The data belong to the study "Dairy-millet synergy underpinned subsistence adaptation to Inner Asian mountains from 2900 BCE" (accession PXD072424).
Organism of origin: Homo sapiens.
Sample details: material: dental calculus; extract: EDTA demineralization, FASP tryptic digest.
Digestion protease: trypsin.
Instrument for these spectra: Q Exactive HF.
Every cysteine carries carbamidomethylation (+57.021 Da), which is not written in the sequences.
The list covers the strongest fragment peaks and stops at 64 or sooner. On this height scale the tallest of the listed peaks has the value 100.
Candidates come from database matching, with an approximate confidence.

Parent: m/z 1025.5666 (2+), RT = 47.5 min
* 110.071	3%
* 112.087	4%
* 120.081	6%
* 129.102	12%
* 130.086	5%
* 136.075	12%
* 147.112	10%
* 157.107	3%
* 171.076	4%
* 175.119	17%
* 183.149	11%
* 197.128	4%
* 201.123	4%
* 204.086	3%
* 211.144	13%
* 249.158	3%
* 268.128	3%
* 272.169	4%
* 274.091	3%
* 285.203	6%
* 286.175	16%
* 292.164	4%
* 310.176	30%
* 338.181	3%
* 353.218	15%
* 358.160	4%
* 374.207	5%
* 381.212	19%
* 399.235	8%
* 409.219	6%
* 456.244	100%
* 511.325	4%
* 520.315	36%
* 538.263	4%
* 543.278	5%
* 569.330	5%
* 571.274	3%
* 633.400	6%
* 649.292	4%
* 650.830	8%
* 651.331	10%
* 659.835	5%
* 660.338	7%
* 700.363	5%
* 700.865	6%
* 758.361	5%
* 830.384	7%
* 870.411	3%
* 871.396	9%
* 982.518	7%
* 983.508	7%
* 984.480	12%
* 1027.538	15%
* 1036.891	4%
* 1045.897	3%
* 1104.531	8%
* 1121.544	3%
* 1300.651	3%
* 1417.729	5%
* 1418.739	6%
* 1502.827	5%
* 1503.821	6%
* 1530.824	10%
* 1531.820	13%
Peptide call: RLQ[Deamidated]PQTTYDITVLPIYK, 85%; or something unlisted, 15%
Modified residues: deamidation on Q3; Elemental formula: C95H152N22O28; Monoisotopic mass: 2049.1146 Da; Bond coverage: 7 of 16; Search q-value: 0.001; Source protein: Collagen alpha-1(XII) chain (COL12A1, Q99715); Position in protein: 1054-1070; Organism: Homo sapiens; Precursor neutral mass: 2049.119 Da; Order not shown by the fragments: R1-Q3, P4-D9, I10-T11, P14-I15
Annotated peaks:
ion	m/z
y1 +K	147.112
y2 +Y	310.176
y4 +PI	520.315
y5 +L	633.400
b3 +RLQ[Deamidated]	399.235
b9	1104.531
b11++ +IT	659.835
b12 +V	1417.729
b13 +L	1530.824
y1-H2O	129.102
y1-NH3	130.086
y2-H2O	292.164
b11-H2O	1300.651
b11-H2O++	650.830
b12-H2O++	700.363
a13	1502.827
PIY internal	374.207
immonium R-NH3	112.087
immonium Y	136.075
b11-H2O++ iso1	651.331
b11++ iso1	660.338
b12-H2O++ iso1	700.865
b12 iso1	1418.739
a13 iso1	1503.821
b13 iso1	1531.820